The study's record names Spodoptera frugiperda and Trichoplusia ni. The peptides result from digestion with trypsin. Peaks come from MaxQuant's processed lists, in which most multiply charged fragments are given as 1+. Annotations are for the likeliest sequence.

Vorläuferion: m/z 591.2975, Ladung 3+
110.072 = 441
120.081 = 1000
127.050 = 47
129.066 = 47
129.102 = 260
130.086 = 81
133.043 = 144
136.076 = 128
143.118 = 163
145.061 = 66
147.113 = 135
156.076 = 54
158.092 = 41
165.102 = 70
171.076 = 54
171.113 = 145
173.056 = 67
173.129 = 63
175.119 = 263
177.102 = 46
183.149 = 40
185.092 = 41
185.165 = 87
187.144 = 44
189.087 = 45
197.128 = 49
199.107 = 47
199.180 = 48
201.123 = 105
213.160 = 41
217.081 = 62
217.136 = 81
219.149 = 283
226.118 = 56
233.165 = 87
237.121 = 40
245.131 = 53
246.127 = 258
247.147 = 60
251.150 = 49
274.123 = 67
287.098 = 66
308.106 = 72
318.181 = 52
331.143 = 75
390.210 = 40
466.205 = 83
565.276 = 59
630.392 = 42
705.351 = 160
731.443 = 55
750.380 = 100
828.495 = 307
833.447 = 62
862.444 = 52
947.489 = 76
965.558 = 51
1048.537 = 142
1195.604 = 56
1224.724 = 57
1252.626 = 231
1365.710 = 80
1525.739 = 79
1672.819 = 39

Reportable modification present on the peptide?
Affirmative: carbamidomethylation on C3.

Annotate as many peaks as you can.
[(120.081, "F immonium"), (133.043, "C(cam) immonium"), (158.092, "y1-NH3"), (175.119, "y1"), (219.149, "a2"), (247.147, "b2"), (318.181, "int(IGF)"), (331.143, "int(C[Carbamidomethyl]IG)"), (390.210, "y3"), (705.351, "y6"), (833.447, "y7"), (947.489, "y8"), (1048.537, "y9"), (1195.604, "y10"), (1252.626, "y11"), (1365.710, "y12"), (1525.739, "y13"), (1672.819, "y14")]

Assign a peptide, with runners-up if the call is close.
#1 VFC[Carbamidomethyl]IGFTNKDSLSQR: 0.99

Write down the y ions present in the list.
y1, y3, y6, y7, y8, y9, y10, y11, y12, y13 and y14.

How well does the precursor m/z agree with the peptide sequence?
Calc. m/z 591.2980, error -0.9 ppm.

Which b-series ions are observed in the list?
b2.